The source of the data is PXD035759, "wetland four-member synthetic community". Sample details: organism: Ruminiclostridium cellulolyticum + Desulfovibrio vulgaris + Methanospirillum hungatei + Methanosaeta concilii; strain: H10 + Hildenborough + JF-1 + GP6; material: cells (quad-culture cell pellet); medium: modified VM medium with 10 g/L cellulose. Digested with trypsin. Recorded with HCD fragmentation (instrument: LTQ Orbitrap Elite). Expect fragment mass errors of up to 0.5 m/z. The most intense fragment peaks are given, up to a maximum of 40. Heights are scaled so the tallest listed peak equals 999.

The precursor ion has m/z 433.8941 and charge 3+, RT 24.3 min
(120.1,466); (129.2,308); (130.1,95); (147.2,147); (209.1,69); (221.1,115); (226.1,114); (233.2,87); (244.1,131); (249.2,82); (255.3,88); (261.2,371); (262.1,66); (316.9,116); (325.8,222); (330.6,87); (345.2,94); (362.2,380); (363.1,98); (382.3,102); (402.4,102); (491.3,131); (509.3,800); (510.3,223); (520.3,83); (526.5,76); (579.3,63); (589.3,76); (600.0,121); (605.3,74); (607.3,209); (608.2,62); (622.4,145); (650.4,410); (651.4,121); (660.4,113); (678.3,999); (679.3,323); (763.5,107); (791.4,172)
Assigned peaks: 678.3 b6 | 509.3 y4 | 120.1 imm F | 362.2 y3 | 261.2 y2 | 679.3 b6 13C | 129.2 y1-H2O | 510.3 y4 13C | 607.3 b5 | 791.4 b7 | 147.2 y1 | 622.4 y5 | 491.3 y4-H2O | 244.1 y2-NH3 | 600.0 y10^2 | 221.1 a2 | 660.4 b6-H2O | 763.5 y7-NH3 or a7 | 363.1 y3 13C | 345.2 y3-NH3 | 255.3 y4^2 | 520.3 b4 or b9^2 | 249.2 b2 | 589.3 b5-H2O | 526.5 y9^2 | 605.3 y5-NH3 | 579.3 a5 | 608.2 b5 13C
Top hit: TFRDSAIFTNK
Confidence in the match: confident
Molecular formula: C58H90N16O18
Calculated monoisotopic mass: 1298.6619 Da
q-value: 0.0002
Neutral mass: 1298.660 Da